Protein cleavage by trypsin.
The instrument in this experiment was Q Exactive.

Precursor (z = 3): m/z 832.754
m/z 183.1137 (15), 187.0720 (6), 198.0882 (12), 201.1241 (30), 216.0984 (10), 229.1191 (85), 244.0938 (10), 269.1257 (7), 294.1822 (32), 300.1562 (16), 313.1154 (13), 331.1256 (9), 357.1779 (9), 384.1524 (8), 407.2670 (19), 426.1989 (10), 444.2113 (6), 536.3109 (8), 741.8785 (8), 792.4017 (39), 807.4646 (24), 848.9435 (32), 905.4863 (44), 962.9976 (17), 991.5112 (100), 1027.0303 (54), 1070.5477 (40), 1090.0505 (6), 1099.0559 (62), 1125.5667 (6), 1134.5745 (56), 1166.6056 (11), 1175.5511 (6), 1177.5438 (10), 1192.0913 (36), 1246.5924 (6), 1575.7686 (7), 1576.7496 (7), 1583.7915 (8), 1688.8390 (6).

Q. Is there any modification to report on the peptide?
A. The answer is yes: carbamidomethylation on C12.

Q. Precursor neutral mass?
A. Applying (m/z − 1.00728) × 3 yields 2495.240 Da.

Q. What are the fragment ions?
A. {"294.18": "y2 +FK", "407.27": "y3 +L", "536.31": "y4 +E", "807.46": "y7 +ASL", "1166.61": "y10 +PFD", "741.88": "y12(2+) +C(+57.02)R", "1583.79": "y13 +T", "792.40": "y13(2+)", "848.94": "y14(2+) +I", "905.49": "y15(2+) +L", "963.00": "y16(2+) +D", "991.51": "y17(2+) +G", "1027.03": "y18(2+) +A", "1070.55": "y19(2+) +S", "1099.06": "y20(2+) +G", "1134.57": "y21(2+) +A", "1192.09": "y22(2+) +D", "229.12": "b2 +LD", "300.16": "b3 +A", "357.18": "b4 +G", "444.21": "b5 +S", "1090.05": "y20-18(2+)", "1125.57": "y21-18(2+)", "426.20": "b5-18", "201.12": "a2", "187.07": "internal DA", "198.09": "internal AGS-18", "216.10": "internal AGS", "244.09": "internal DAG", "331.13": "internal DAGS"}

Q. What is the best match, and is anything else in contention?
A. LDAGSAGDLITC(+57.02)RPFDASLELFK
Chance of being right: 99%

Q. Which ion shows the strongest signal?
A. The annotation at m/z 991.5112 is y17(2+), which stands for the last 17 residues (GDLITCRPFDASLELFK), charge 2+.